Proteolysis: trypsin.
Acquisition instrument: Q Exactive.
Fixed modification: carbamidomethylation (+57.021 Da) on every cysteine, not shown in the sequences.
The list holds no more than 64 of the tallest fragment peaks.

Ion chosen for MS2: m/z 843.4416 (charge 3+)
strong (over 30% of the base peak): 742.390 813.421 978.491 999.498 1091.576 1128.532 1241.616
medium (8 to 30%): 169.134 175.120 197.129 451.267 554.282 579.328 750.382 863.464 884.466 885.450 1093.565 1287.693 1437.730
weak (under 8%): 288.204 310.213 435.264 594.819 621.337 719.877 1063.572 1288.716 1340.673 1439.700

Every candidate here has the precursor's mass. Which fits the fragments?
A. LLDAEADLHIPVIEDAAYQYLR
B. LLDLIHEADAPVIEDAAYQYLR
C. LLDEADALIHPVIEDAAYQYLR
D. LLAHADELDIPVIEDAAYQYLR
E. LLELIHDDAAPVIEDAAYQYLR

(D)

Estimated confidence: 99%
Fragment annotation:
| m/z | ion |
|---|---|
| 175.120 | y1+ +R |
| 288.204 | y2+ +L |
| 451.267 | y3+ +Y |
| 579.328 | y4+ +Q |
| 742.390 | y5+ +Y |
| 813.421 | y6+ +A |
| 884.466 | y7+ +A |
| 999.498 | y8+ +D |
| 1128.532 | y9+ +E |
| 1241.616 | y10+ +I |
| 1340.673 | y11+ +V |
| 1437.730 | y12+ +P |
| 621.337 | b6+ |
| 750.382 | b7+ +E |
| 863.464 | b8+ +L |
| 978.491 | b9+ +D |
| 1091.576 | b10+ +I |
| 594.819 | b11++ +P |
| 1287.693 | b12+ +V |
| 169.134 | int(PV-CO) |
| 197.129 | int(PV) |
| 310.213 | int(IPV) |
| 554.282 | int(PVIED) |